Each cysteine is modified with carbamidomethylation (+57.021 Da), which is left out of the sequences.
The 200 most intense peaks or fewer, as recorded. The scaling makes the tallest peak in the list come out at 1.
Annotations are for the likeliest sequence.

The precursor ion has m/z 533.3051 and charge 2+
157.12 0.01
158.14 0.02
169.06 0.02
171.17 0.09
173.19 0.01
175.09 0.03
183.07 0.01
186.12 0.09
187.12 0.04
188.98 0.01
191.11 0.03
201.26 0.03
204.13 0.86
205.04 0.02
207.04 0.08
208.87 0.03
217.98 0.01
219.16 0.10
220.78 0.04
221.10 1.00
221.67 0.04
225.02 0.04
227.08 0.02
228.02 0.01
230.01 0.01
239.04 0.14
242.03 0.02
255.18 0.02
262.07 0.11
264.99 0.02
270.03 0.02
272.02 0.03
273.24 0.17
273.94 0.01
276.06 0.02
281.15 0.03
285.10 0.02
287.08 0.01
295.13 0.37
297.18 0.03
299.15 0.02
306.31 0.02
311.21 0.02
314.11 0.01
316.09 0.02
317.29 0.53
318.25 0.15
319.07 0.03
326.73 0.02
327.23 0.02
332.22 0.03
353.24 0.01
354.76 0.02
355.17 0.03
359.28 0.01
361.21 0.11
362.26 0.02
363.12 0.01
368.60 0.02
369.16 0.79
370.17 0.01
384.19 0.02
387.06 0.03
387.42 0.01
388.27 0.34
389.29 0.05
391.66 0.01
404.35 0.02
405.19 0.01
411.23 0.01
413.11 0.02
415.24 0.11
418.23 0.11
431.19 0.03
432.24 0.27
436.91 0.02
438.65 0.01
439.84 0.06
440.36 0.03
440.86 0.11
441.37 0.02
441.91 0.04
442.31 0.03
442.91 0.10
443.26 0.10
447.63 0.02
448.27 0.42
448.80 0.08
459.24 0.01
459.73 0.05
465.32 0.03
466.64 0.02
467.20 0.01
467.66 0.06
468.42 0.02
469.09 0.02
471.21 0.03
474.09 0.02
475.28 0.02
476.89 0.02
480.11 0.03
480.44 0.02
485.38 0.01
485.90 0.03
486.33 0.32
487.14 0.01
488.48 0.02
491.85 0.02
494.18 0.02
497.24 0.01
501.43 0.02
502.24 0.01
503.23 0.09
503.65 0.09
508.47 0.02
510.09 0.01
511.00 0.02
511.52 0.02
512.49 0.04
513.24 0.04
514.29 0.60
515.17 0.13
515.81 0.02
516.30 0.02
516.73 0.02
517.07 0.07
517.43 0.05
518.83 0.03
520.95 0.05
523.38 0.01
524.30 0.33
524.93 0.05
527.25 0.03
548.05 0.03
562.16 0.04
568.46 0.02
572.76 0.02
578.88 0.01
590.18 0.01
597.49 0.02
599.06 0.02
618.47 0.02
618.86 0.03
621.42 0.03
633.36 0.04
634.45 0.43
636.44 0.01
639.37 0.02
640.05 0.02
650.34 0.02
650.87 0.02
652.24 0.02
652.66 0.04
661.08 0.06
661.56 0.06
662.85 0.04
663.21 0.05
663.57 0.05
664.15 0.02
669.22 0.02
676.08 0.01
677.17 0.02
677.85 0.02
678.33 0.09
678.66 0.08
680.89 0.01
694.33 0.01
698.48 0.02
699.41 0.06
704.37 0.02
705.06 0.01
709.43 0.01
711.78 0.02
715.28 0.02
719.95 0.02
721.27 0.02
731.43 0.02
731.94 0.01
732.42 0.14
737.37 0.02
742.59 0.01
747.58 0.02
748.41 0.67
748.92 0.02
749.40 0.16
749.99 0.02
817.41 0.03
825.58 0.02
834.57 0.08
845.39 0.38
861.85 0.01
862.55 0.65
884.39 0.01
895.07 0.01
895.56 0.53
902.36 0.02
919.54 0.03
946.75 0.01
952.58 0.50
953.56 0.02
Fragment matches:
ion	m/z
y2+	204.13
y3+	317.29
y4+	388.27
y6+	634.45
y7+	748.41
y8+	895.56
y8++	448.27
y9+	952.58
b2+	171.17
b3+	318.25
b4+	432.24
b6+	678.33
b8+	862.55
b9+	919.54
y2-H2O+	186.12
b4-NH3+	415.24
b5-NH3+	514.29
b7-NH3+	732.42
parent-H2O++	524.30
y4+ iso1	389.29
b5-NH3+ iso1	515.17
y9+ iso1	953.56
Interpretation: LGFNVFAIGK
Estimated confidence: confident, 99%
Also possible: n/a
PTMs: none
Intensity explained: 46%
Cleavages seen: 8 of 9
Protein match: UDP-glucose 6-dehydrogenase (AB1Y20_010928, A0AB34IPW3)
Protein positions: 467-476
Taxon: Prymnesium parvum
Neutral mass: 1064.596 Da
Residues the ladder does not order: V5-F6

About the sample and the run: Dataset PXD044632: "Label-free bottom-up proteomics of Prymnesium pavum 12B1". organism=Prymnesium parvum. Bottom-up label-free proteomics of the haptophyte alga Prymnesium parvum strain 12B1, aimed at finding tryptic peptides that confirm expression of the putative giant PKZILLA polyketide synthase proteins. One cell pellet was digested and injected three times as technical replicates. Conditions of this sample: strain: 12B1; material: lyophilized cell pellet; extract: tryptic peptides (urea/SDS lysate). Proteins were proteolysed with trypsin. The instrument was Orbitrap Fusion, and the fragmentation method was CID. Fragments were measured at unit resolution, so match them within 0.5 m/z.